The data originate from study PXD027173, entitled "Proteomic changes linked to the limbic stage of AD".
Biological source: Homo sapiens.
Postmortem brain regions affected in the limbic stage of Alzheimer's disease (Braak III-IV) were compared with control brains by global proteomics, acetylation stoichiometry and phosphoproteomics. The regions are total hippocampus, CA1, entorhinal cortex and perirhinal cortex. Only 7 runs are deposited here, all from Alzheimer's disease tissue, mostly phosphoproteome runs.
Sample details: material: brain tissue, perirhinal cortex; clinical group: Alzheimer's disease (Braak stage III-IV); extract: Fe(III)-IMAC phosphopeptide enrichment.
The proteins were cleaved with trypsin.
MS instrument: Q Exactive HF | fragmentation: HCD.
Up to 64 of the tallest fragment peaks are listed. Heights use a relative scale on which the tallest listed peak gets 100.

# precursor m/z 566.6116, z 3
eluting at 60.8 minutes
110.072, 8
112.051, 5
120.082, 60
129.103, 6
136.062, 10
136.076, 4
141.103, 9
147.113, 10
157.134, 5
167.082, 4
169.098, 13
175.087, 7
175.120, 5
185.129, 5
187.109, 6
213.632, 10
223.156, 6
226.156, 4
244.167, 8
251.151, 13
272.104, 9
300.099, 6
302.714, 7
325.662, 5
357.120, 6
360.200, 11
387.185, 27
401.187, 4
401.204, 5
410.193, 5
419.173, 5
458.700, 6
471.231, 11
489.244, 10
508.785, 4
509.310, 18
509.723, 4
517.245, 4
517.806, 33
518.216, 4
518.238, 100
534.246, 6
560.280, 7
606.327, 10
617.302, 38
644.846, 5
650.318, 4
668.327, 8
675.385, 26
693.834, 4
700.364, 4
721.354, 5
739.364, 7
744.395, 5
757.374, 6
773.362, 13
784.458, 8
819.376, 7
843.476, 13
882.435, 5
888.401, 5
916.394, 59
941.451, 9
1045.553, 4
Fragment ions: y1 +K at 147.113; y2 +P at 244.167; y5 +PPA at 509.310; y7 +PS[+79.9663] at 773.362; y7++ at 387.185; y9 +PA at 941.451; y9++ at 471.231; b4 at 401.204; b8 at 757.374; y1-H2O at 129.103; y2-H2O at 226.156; y7-H3PO4 at 675.385; y9-H3PO4 at 843.476; b7-H2O at 668.327; b8-H2O at 739.364
Call: IGTEPSTAPAPS[+79.9663]PPAPK (confidence 90%)
Mods: phosphorylation on S12; Chemical formula: C72H117N18O27P; Theoretical neutral mass: 1696.8073 Da; Precursor mass error: +3.3 ppm; Matched intensity: 23%; Backbone bonds with an ion: 6 of 16; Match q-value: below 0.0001